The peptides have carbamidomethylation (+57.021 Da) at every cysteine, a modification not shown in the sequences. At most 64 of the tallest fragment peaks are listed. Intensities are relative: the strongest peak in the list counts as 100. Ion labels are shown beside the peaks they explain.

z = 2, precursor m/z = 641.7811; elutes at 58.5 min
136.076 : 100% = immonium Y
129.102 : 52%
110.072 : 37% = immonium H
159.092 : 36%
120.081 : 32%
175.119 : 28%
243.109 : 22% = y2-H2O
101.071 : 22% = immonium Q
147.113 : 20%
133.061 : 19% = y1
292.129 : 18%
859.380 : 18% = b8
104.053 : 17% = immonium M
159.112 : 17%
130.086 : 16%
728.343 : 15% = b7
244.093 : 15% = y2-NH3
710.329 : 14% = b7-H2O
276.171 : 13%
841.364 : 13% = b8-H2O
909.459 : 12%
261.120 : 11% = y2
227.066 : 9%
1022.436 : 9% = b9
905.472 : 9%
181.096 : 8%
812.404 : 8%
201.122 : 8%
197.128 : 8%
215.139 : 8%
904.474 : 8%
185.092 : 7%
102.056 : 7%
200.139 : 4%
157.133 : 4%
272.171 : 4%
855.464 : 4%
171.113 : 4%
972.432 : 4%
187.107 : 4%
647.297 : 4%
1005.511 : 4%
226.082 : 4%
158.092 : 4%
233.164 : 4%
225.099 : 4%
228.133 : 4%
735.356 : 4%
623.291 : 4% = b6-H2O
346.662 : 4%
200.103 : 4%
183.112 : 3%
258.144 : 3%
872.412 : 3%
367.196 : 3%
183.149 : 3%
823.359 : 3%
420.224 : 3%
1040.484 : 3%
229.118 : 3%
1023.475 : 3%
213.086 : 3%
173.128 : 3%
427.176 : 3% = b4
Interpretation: HGMTLTSMYQN, probability 0.99
Formula: C53H83N15O18S2 | Calculated mass: 1281.5482 Da | Mass error: -0.4 ppm | Matched intensity: 43% | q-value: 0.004 | Residues whose order the peaks leave open: H1-T4, L5-S7

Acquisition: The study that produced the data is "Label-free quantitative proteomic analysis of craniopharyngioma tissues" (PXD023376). Sample: Homo sapiens. Sample details: material: tumor tissue; clinical group: adamantinomatous craniopharyngioma. The proteins had been digested by trypsin. Precursors were fragmented using HCD; instrument: Q Exactive Plus.